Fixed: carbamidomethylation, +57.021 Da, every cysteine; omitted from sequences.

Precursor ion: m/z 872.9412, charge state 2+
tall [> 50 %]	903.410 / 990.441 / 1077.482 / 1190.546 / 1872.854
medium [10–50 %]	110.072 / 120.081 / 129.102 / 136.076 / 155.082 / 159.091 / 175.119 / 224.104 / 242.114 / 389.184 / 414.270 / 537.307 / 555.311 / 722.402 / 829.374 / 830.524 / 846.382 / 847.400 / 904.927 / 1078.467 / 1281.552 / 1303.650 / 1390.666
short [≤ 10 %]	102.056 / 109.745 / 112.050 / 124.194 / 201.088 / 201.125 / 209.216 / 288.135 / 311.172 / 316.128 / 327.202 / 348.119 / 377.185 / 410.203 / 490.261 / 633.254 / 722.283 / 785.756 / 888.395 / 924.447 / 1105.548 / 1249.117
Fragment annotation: 490.261 (y5), 846.382 (y9), 903.410 (y10 +G), 990.441 (y11 +S), 1077.482 (y12 +S), 1190.546 (y13 +L), 1303.650 (y14 +L), 1390.666 (y15 +S), 155.082 (b2 +GP), 242.114 (b3 +S), 555.311 (b6 +LSL), 129.102 (y1-H2O), 829.374 (y9-NH3), 224.104 (b3-H2O), 537.307 (b6-H2O)
Proposed peptide: GPSLSLLSSGPGSDGNATK
Certainty: confident, 99%
Molecular formula: C72H121N21O29 | Calculated mass: 1743.8639 Da | Mass error: +2.3 ppm | Explained intensity: 46% | Bonds covered: 10 of 18 | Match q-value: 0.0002 | Protein's organism: Trypanosoma brucei | Residues the ladder does not order: G1-P2, P11-D14, G15-K19

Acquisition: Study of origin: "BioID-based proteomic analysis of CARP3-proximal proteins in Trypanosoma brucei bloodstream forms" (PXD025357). The sample under study is from Trypanosoma brucei. Sample conditions: material: cells; time: bloodstream form. Cleavage enzyme: trypsin. The mass spectrometer was Q Exactive. The software merged each recognised isotope cluster into one peak at charge 1.